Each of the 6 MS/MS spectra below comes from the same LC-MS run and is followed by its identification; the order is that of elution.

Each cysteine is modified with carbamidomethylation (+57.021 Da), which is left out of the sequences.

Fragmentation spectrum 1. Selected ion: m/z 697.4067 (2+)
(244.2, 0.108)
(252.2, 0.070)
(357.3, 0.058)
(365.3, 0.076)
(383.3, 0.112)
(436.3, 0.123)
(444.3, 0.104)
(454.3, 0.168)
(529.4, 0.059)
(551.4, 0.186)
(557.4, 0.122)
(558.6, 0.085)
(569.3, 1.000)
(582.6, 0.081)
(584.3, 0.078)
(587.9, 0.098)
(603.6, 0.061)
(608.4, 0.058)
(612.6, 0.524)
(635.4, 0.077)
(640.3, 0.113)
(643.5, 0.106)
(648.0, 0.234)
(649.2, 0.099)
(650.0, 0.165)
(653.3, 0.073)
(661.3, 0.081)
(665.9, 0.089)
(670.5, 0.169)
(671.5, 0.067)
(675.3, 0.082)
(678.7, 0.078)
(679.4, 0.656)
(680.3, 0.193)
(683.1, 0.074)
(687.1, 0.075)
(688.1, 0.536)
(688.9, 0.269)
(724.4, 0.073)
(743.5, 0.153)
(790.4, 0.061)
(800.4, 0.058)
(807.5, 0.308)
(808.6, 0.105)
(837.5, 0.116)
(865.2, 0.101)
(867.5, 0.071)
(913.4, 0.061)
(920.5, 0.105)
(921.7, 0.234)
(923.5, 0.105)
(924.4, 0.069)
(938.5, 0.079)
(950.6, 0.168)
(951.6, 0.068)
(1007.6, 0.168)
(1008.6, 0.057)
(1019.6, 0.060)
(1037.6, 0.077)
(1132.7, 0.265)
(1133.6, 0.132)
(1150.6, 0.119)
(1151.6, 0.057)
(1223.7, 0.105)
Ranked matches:
1) VASESLHLLSLPK, almost certain, 99%
Mass error: +0.8 ppm; From protein: cGMP-dependent protein kinase (CPKG1, Q695H0)
Labelled peaks:
(244.2, 0.108) = y2
(252.2, 0.070) = none
(357.3, 0.058) = y3
(365.3, 0.076) = none
(383.3, 0.112) = none
(436.3, 0.123) = none
(444.3, 0.104) = y4
(454.3, 0.168) = none
(529.4, 0.059) = none
(551.4, 0.186) = none
(557.4, 0.122) = y5
(558.6, 0.085) = none
(569.3, 1.000) = b6-H2O or y10^2+
(582.6, 0.081) = none
(584.3, 0.078) = none
(587.9, 0.098) = none
(603.6, 0.061) = none
(608.4, 0.058) = none
(612.6, 0.524) = y11^2+
(635.4, 0.077) = none
(640.3, 0.113) = none
(643.5, 0.106) = none
(648.0, 0.234) = y12^2+
(649.2, 0.099) = none
(650.0, 0.165) = none
(653.3, 0.073) = none
(661.3, 0.081) = none
(665.9, 0.089) = none
(670.5, 0.169) = y6
(671.5, 0.067) = y6 13C
(675.3, 0.082) = none
(678.7, 0.078) = none
(679.4, 0.656) = none
(680.3, 0.193) = none
(683.1, 0.074) = none
(687.1, 0.075) = none
(688.1, 0.536) = p-H2O^2+
(688.9, 0.269) = none
(724.4, 0.073) = b7
(743.5, 0.153) = none
(790.4, 0.061) = y7-NH3
(800.4, 0.058) = none
(807.5, 0.308) = y7
(808.6, 0.105) = y7 13C
(837.5, 0.116) = b8
(865.2, 0.101) = none
(867.5, 0.071) = none
(913.4, 0.061) = none
(920.5, 0.105) = y8
(921.7, 0.234) = none
(923.5, 0.105) = none
(924.4, 0.069) = none
(938.5, 0.079) = none
(950.6, 0.168) = b9
(951.6, 0.068) = b9 13C
(1007.6, 0.168) = y9
(1008.6, 0.057) = y9 13C
(1019.6, 0.060) = b10-H2O
(1037.6, 0.077) = b10
(1132.7, 0.265) = b11-H2O
(1133.6, 0.132) = b11-H2O 13C
(1150.6, 0.119) = b11
(1151.6, 0.057) = b11 13C
(1223.7, 0.105) = y11

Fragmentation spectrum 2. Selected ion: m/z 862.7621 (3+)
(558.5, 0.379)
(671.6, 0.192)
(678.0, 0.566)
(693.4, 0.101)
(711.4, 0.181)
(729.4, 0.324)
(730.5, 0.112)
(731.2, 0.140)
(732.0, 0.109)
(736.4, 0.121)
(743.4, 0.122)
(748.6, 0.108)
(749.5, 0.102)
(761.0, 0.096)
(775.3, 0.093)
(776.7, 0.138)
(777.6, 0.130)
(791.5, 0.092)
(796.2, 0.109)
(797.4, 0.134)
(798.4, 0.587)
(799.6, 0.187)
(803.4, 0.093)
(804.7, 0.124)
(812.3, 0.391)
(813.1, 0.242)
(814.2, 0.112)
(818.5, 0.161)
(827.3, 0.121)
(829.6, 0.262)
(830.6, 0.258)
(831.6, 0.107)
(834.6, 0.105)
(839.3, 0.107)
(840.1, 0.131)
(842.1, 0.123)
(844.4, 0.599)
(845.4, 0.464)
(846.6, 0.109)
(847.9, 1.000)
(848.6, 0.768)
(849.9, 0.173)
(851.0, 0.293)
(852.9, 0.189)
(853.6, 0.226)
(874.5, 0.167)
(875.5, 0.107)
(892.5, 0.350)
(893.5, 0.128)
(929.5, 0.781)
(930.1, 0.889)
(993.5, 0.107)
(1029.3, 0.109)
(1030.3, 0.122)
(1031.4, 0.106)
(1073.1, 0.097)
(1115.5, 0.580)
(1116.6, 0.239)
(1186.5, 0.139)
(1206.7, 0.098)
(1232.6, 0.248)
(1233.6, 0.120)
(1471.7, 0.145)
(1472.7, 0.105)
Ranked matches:
1) IADAASTVYPDQPAAPNETASEIVR, highly likely, 90%
Mass error: +1.4 ppm; From protein: Uncharacterized protein (CHLRE_16g688302v5, A8JAH7)
Labelled peaks:
(558.5, 0.379) = y10^2+
(671.6, 0.192) = none
(678.0, 0.566) = y13^2+
(693.4, 0.101) = none
(711.4, 0.181) = b8-H2O
(729.4, 0.324) = b8
(730.5, 0.112) = b8 13C
(731.2, 0.140) = none
(732.0, 0.109) = none
(736.4, 0.121) = b15^2+
(743.4, 0.122) = none
(748.6, 0.108) = none
(749.5, 0.102) = none
(761.0, 0.096) = none
(775.3, 0.093) = y7
(776.7, 0.138) = none
(777.6, 0.130) = none
(791.5, 0.092) = none
(796.2, 0.109) = none
(797.4, 0.134) = none
(798.4, 0.587) = none
(799.6, 0.187) = none
(803.4, 0.093) = none
(804.7, 0.124) = none
(812.3, 0.391) = none
(813.1, 0.242) = none
(814.2, 0.112) = none
(818.5, 0.161) = none
(827.3, 0.121) = none
(829.6, 0.262) = none
(830.6, 0.258) = none
(831.6, 0.107) = none
(834.6, 0.105) = none
(839.3, 0.107) = none
(840.1, 0.131) = none
(842.1, 0.123) = b17^2+
(844.4, 0.599) = none
(845.4, 0.464) = none
(846.6, 0.109) = none
(847.9, 1.000) = y16^2+
(848.6, 0.768) = none
(849.9, 0.173) = none
(851.0, 0.293) = none
(852.9, 0.189) = none
(853.6, 0.226) = none
(874.5, 0.167) = b9-H2O
(875.5, 0.107) = b9-H2O 13C
(892.5, 0.350) = b9
(893.5, 0.128) = b9 13C
(929.5, 0.781) = y17^2+
(930.1, 0.889) = none
(993.5, 0.107) = none
(1029.3, 0.109) = none
(1030.3, 0.122) = none
(1031.4, 0.106) = none
(1073.1, 0.097) = y20^2+
(1115.5, 0.580) = y10
(1116.6, 0.239) = y10 13C
(1186.5, 0.139) = y11
(1206.7, 0.098) = b24^2+
(1232.6, 0.248) = b12
(1233.6, 0.120) = b12 13C
(1471.7, 0.145) = b15
(1472.7, 0.105) = b15 13C

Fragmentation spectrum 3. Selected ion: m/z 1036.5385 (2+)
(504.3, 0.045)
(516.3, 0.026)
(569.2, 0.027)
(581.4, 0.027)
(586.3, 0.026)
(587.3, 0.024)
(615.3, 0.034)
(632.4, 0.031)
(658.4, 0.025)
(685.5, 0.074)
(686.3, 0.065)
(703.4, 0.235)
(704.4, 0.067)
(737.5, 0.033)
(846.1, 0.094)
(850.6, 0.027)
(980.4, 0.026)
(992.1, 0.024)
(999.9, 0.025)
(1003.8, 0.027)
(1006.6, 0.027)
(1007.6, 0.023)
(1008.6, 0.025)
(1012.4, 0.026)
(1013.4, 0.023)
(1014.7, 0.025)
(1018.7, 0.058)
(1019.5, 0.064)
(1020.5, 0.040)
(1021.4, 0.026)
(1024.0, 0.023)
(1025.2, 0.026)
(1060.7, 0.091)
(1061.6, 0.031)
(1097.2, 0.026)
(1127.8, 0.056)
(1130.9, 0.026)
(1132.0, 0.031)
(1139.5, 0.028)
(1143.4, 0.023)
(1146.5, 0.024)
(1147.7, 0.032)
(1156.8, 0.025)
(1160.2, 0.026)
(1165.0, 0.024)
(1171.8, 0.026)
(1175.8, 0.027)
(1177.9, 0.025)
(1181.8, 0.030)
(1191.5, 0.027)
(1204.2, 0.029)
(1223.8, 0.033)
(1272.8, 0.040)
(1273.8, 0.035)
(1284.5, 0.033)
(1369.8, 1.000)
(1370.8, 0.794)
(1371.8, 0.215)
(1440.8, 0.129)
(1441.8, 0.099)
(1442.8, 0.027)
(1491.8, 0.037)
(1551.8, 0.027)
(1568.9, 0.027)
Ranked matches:
1) FADVAQAPPDPILGVSEAFK, highly likely, 90%
Mass error: -0.1 ppm; From protein: Aspartate aminotransferase (CHLRE_02g097900v5, A8I263)
Labelled peaks:
(504.3, 0.045) = b5
(516.3, 0.026) = none
(569.2, 0.027) = none
(581.4, 0.027) = y5
(586.3, 0.026) = none
(587.3, 0.024) = none
(615.3, 0.034) = b6-NH3
(632.4, 0.031) = b6
(658.4, 0.025) = none
(685.5, 0.074) = none
(686.3, 0.065) = none
(703.4, 0.235) = b7
(704.4, 0.067) = b7 13C
(737.5, 0.033) = y7
(846.1, 0.094) = none
(850.6, 0.027) = y8
(980.4, 0.026) = none
(992.1, 0.024) = none
(999.9, 0.025) = none
(1003.8, 0.027) = none
(1006.6, 0.027) = none
(1007.6, 0.023) = none
(1008.6, 0.025) = none
(1012.4, 0.026) = none
(1013.4, 0.023) = none
(1014.7, 0.025) = none
(1018.7, 0.058) = none
(1019.5, 0.064) = none
(1020.5, 0.040) = none
(1021.4, 0.026) = none
(1024.0, 0.023) = none
(1025.2, 0.026) = none
(1060.7, 0.091) = y10
(1061.6, 0.031) = y10 13C
(1097.2, 0.026) = none
(1127.8, 0.056) = none
(1130.9, 0.026) = none
(1132.0, 0.031) = none
(1139.5, 0.028) = none
(1143.4, 0.023) = none
(1146.5, 0.024) = none
(1147.7, 0.032) = none
(1156.8, 0.025) = none
(1160.2, 0.026) = none
(1165.0, 0.024) = none
(1171.8, 0.026) = none
(1175.8, 0.027) = y11
(1177.9, 0.025) = none
(1181.8, 0.030) = none
(1191.5, 0.027) = none
(1204.2, 0.029) = none
(1223.8, 0.033) = none
(1272.8, 0.040) = y12
(1273.8, 0.035) = y12 13C
(1284.5, 0.033) = none
(1369.8, 1.000) = y13
(1370.8, 0.794) = y13 13C
(1371.8, 0.215) = none
(1440.8, 0.129) = y14
(1441.8, 0.099) = y14 13C
(1442.8, 0.027) = none
(1491.8, 0.037) = b15
(1551.8, 0.027) = none
(1568.9, 0.027) = y15

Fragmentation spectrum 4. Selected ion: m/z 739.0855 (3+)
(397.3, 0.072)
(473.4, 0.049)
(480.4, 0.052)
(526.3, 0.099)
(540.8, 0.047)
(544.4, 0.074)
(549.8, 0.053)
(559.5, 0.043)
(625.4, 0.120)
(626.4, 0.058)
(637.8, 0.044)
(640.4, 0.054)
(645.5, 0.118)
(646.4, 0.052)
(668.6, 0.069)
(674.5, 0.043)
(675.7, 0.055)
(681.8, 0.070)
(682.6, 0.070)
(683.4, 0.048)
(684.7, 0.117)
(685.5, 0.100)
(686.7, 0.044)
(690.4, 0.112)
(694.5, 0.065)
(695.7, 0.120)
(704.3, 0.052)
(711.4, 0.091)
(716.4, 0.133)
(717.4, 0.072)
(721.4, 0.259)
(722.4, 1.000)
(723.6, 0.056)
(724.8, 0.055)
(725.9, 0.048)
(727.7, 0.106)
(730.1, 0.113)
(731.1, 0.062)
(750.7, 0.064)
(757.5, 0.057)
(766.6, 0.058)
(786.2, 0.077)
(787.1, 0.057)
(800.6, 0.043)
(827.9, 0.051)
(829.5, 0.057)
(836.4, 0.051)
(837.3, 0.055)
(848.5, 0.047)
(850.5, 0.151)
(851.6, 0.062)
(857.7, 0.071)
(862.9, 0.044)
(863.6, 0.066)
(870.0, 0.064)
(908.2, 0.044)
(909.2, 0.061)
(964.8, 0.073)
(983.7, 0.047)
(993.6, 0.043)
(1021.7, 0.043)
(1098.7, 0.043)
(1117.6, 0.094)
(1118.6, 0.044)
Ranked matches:
1) LVGLTTVYGNVPTALATANALR, highly likely, 90%
Mass error: -1.1 ppm; From protein: Inosine/uridine-preferring nucleoside hydrolase domain-containing protein (CHLRE_06g271050v5, A0A2K3DNB6)
Labelled peaks:
(397.3, 0.072) = none
(473.4, 0.049) = y4
(480.4, 0.052) = none
(526.3, 0.099) = y5-H2O
(540.8, 0.047) = none
(544.4, 0.074) = y5
(549.8, 0.053) = none
(559.5, 0.043) = none
(625.4, 0.120) = none
(626.4, 0.058) = none
(637.8, 0.044) = none
(640.4, 0.054) = none
(645.5, 0.118) = y6
(646.4, 0.052) = y6 13C
(668.6, 0.069) = none
(674.5, 0.043) = none
(675.7, 0.055) = none
(681.8, 0.070) = none
(682.6, 0.070) = none
(683.4, 0.048) = none
(684.7, 0.117) = none
(685.5, 0.100) = none
(686.7, 0.044) = none
(690.4, 0.112) = none
(694.5, 0.065) = none
(695.7, 0.120) = none
(704.3, 0.052) = none
(711.4, 0.091) = none
(716.4, 0.133) = y7
(717.4, 0.072) = y7 13C
(721.4, 0.259) = none
(722.4, 1.000) = none
(723.6, 0.056) = none
(724.8, 0.055) = none
(725.9, 0.048) = none
(727.7, 0.106) = none
(730.1, 0.113) = none
(731.1, 0.062) = none
(750.7, 0.064) = none
(757.5, 0.057) = none
(766.6, 0.058) = y15^2+
(786.2, 0.077) = none
(787.1, 0.057) = none
(800.6, 0.043) = none
(827.9, 0.051) = none
(829.5, 0.057) = none
(836.4, 0.051) = none
(837.3, 0.055) = none
(848.5, 0.047) = none
(850.5, 0.151) = none
(851.6, 0.062) = none
(857.7, 0.071) = none
(862.9, 0.044) = none
(863.6, 0.066) = none
(870.0, 0.064) = none
(908.2, 0.044) = none
(909.2, 0.061) = none
(964.8, 0.073) = none
(983.7, 0.047) = none
(993.6, 0.043) = none
(1021.7, 0.043) = none
(1098.7, 0.043) = y11
(1117.6, 0.094) = b11
(1118.6, 0.044) = b11 13C

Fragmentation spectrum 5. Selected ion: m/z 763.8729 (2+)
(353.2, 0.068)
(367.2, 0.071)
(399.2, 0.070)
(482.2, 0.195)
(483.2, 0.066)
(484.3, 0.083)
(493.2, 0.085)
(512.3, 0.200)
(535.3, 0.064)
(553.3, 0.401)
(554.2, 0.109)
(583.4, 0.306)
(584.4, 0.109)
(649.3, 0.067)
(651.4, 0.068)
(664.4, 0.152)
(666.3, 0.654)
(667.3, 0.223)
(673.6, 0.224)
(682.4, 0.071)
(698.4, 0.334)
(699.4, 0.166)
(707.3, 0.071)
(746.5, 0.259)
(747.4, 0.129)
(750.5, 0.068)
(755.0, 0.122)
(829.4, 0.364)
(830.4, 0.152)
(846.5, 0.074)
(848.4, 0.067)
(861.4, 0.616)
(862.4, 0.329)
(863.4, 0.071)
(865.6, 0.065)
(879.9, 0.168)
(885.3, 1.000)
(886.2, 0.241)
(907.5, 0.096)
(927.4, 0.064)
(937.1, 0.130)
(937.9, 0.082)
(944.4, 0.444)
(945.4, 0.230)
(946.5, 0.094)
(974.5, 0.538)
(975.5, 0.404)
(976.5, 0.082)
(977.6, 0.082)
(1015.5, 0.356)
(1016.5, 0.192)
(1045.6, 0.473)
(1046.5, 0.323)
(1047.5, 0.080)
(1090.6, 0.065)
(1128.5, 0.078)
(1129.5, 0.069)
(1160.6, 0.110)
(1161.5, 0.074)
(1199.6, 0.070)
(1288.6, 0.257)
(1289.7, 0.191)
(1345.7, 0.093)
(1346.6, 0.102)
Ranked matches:
1) VVEALADYLADQGY, almost certain, 99%
Mass error: +0.8 ppm; From protein: Profilin (CHLRE_10g427250v5, Q94KS3)
Labelled peaks:
(353.2, 0.068) = none
(367.2, 0.071) = y3
(399.2, 0.070) = b4
(482.2, 0.195) = y4
(483.2, 0.066) = y4 13C
(484.3, 0.083) = a5
(493.2, 0.085) = none
(512.3, 0.200) = b5
(535.3, 0.064) = y5-H2O
(553.3, 0.401) = y5
(554.2, 0.109) = y5 13C
(583.4, 0.306) = b6
(584.4, 0.109) = b6 13C
(649.3, 0.067) = y6-NH3
(651.4, 0.068) = none
(664.4, 0.152) = none
(666.3, 0.654) = y6
(667.3, 0.223) = y6 13C
(673.6, 0.224) = none
(682.4, 0.071) = none
(698.4, 0.334) = b7
(699.4, 0.166) = b7 13C
(707.3, 0.071) = none
(746.5, 0.259) = none
(747.4, 0.129) = none
(750.5, 0.068) = none
(755.0, 0.122) = p-H2O^2+
(829.4, 0.364) = y7
(830.4, 0.152) = y7 13C
(846.5, 0.074) = none
(848.4, 0.067) = none
(861.4, 0.616) = b8
(862.4, 0.329) = b8 13C
(863.4, 0.071) = none
(865.6, 0.065) = none
(879.9, 0.168) = none
(885.3, 1.000) = none
(886.2, 0.241) = none
(907.5, 0.096) = none
(927.4, 0.064) = y8-NH3
(937.1, 0.130) = none
(937.9, 0.082) = none
(944.4, 0.444) = y8
(945.4, 0.230) = y8 13C
(946.5, 0.094) = none
(974.5, 0.538) = b9
(975.5, 0.404) = b9 13C
(976.5, 0.082) = none
(977.6, 0.082) = none
(1015.5, 0.356) = y9
(1016.5, 0.192) = y9 13C
(1045.6, 0.473) = b10
(1046.5, 0.323) = b10 13C
(1047.5, 0.080) = none
(1090.6, 0.065) = none
(1128.5, 0.078) = y10
(1129.5, 0.069) = y10 13C
(1160.6, 0.110) = b11
(1161.5, 0.074) = b11 13C
(1199.6, 0.070) = y11
(1288.6, 0.257) = b12
(1289.7, 0.191) = b12 13C
(1345.7, 0.093) = b13
(1346.6, 0.102) = none

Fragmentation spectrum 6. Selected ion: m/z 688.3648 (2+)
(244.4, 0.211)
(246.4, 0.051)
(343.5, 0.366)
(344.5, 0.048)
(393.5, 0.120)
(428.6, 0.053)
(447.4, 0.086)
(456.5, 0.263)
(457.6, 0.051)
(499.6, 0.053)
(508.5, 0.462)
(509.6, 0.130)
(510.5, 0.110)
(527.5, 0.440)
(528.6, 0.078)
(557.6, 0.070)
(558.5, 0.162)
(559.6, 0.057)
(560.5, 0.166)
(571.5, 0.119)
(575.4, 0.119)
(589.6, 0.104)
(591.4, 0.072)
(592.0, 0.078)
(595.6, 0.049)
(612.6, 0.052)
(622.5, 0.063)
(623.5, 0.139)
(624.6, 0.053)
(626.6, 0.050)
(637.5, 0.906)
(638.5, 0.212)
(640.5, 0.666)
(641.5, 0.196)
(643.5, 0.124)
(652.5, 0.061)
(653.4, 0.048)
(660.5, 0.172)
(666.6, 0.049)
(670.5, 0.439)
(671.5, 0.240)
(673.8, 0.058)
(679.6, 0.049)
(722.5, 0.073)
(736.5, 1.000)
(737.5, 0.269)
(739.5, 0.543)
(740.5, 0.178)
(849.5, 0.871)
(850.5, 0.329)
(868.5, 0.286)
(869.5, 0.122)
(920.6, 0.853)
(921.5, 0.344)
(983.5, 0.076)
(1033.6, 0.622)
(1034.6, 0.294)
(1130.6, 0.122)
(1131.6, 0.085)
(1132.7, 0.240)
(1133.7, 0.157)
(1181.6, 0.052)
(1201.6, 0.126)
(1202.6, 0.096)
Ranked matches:
1) DQVLALVEDFAR, almost certain, 99%
Mass error: +0.5 ppm; From protein: VHS domain-containing protein (CHLRE_06g292000v5, A0A2K3DQG7)
Labelled peaks:
(244.4, 0.211) = b2
(246.4, 0.051) = y2
(343.5, 0.366) = b3
(344.5, 0.048) = none
(393.5, 0.120) = y3
(428.6, 0.053) = none
(447.4, 0.086) = none
(456.5, 0.263) = b4
(457.6, 0.051) = b4 13C
(499.6, 0.053) = none
(508.5, 0.462) = y4
(509.6, 0.130) = y4 13C
(510.5, 0.110) = none
(527.5, 0.440) = b5
(528.6, 0.078) = b5 13C
(557.6, 0.070) = none
(558.5, 0.162) = none
(559.6, 0.057) = none
(560.5, 0.166) = none
(571.5, 0.119) = none
(575.4, 0.119) = none
(589.6, 0.104) = none
(591.4, 0.072) = none
(592.0, 0.078) = none
(595.6, 0.049) = none
(612.6, 0.052) = a6
(622.5, 0.063) = b6-H2O
(623.5, 0.139) = b6-NH3
(624.6, 0.053) = b6-NH3 13C
(626.6, 0.050) = none
(637.5, 0.906) = y5
(638.5, 0.212) = y5 13C
(640.5, 0.666) = b6
(641.5, 0.196) = b6 13C
(643.5, 0.124) = none
(652.5, 0.061) = none
(653.4, 0.048) = none
(660.5, 0.172) = none
(666.6, 0.049) = none
(670.5, 0.439) = none
(671.5, 0.240) = none
(673.8, 0.058) = none
(679.6, 0.049) = p-H2O^2+
(722.5, 0.073) = b7-NH3
(736.5, 1.000) = y6
(737.5, 0.269) = y6 13C
(739.5, 0.543) = b7
(740.5, 0.178) = b7 13C
(849.5, 0.871) = y7
(850.5, 0.329) = y7 13C
(868.5, 0.286) = b8
(869.5, 0.122) = b8 13C
(920.6, 0.853) = y8
(921.5, 0.344) = y8 13C
(983.5, 0.076) = b9
(1033.6, 0.622) = y9
(1034.6, 0.294) = y9 13C
(1130.6, 0.122) = b10
(1131.6, 0.085) = b10 13C
(1132.7, 0.240) = y10
(1133.7, 0.157) = y10 13C
(1181.6, 0.052) = none
(1201.6, 0.126) = b11
(1202.6, 0.096) = b11 13C

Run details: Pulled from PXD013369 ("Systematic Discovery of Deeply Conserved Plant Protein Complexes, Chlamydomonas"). The specimen is from Chlamydomonas reinhardtii. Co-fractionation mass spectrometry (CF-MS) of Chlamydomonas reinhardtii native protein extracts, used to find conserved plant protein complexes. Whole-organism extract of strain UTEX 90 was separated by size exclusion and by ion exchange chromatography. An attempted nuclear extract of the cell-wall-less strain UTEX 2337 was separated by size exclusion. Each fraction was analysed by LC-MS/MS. The peptides result from digestion with trypsin. The experiment used CID for fragmentation. Fragment masses are of low resolution, good to about 0.5 m/z.